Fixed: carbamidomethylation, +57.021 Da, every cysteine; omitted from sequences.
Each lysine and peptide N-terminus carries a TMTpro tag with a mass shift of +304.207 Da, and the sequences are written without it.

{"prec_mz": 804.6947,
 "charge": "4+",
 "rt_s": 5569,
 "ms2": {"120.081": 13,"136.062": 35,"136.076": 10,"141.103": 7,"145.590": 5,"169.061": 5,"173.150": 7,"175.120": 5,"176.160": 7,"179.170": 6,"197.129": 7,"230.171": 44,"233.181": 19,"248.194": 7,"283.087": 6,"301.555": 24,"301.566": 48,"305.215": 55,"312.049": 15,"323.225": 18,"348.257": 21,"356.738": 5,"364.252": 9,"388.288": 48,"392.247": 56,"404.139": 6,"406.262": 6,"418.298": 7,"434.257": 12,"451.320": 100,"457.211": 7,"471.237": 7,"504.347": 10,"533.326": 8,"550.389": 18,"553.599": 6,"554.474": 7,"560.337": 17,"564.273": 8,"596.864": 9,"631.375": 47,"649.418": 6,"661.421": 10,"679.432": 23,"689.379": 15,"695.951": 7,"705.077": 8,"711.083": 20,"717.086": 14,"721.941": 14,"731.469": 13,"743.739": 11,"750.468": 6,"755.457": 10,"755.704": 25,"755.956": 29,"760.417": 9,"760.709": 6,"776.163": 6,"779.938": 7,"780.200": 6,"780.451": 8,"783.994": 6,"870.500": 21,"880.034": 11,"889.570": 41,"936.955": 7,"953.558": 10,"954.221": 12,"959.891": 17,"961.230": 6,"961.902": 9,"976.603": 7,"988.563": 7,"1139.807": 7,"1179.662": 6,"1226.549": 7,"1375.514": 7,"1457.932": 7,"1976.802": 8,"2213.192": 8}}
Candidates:
1. SPAEAKS(ph)PAEAKS(ph)PIEVK (99%)
Modifications: phosphorylation on S7 and phosphorylation on S13
Chemical formula: C112[13C]28H237N25[15N]8O46P2
Calculated monoisotopic mass: 3214.7398 Da
Error: +3.1 ppm
Matched intensity: 38%
Backbone bonds with an ion: 10 of 17
Protein: Neurofilament heavy polypeptide (Nefh, P19246)
Organism: Mus musculus
Precursor neutral mass: 3214.750 Da
What each peak is:
451.320 → y1
550.389 → y2
679.432 → y3
889.570 → y5
780.451 → y8++
392.247 → b1
560.337 → b3
689.379 → b4
760.417 → b5
596.864 → b6++
661.421 → y3-H2O
695.951 → y7-H3PO4++
731.469 → y8-H3PO4++
880.034 → y11-H3PO4++
631.375 → b7-H3PO4++
779.938 → b10-H3PO4++
364.252 → a1
780.200 → precursor-H3PO4++++
305.215 → tag ion

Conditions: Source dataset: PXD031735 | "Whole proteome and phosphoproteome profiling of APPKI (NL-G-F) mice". The material is from Mus musculus. Sample details: material: brain. Peptides were generated by digestion with trypsin. Fragmentation by HCD; spectra measured on Q Exactive HF.